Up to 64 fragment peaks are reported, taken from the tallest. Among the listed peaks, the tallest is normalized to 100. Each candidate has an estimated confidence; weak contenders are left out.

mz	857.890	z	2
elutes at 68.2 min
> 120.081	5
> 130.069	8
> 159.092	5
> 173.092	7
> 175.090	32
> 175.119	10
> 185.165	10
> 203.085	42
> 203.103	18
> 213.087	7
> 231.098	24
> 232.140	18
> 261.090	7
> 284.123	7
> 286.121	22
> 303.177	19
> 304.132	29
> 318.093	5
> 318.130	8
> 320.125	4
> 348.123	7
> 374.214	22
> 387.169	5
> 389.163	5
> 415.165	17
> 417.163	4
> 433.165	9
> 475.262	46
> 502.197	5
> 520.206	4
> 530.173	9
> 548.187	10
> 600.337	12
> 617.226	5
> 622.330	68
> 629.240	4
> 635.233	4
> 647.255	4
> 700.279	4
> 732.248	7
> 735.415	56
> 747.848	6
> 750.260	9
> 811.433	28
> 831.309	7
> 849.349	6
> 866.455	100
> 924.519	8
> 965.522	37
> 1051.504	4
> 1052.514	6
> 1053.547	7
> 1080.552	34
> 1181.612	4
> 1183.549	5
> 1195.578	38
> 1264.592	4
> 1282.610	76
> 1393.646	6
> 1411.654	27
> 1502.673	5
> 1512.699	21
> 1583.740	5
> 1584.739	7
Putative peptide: MATESDDVMLFTAAGR
Certainty: almost certain
Other contenders: none
Calculated monoisotopic mass: 1713.7702 Da
Share of listed intensity explained: 82%
Backbone bonds with an ion: 15 of 15
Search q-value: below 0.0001
Protein: DNA gyrase subunit A (gyrA, A1B8T7)
Precursor neutral mass: 1713.765 Da
Residues the ladder does not order: none
Annotated peaks: 866.455 y8; 1282.610 y12; 622.330 y6; 735.415 y7; 475.262 y5; 203.085 b2; 1195.578 y11; 965.522 y9; 1080.552 y10; 175.090 a2; 304.132 b3; 1411.654 y13; 231.098 int(TE); 374.214 y4; 286.121 b3-H2O; 1512.699 y14; 303.177 y3; 232.140 y2; 203.103 int(TE-CO); 415.165 b4-H2O; 175.119 y1; 750.260 b7; 318.130 int(TES); 1584.739 y15+i; 173.092 int(AT); 213.087 int(TE-H2O); 732.248 b7-H2O; 1393.646 y13-H2O; 747.848 y14-H2O²⁺; 502.197 b5-H2O; 318.093 int(SDD); 1583.740 y15; 120.081 immonium F; 617.226 b6-H2O; 1264.592 y12-H2O; 417.163 int(SDDV); 520.206 b5; 635.233 b6

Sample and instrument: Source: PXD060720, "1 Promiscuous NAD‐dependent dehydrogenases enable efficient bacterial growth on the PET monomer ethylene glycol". The sample derives from Paracoccus denitrificans SD1. Cell pellets lysed in detergent with heat and sonication, reduced (TCEP), alkylated (iodoacetamide), SP3 cleanup and tryptic digest, C18 desalting; nanoLC C18 reversed-phase, Orbitrap, data-independent acquisition. Conditions of this sample: material: cells. The protein sample was treated with trypsin for digestion. Fragment spectra were generated by HCD and measured on Orbitrap Exploris 480.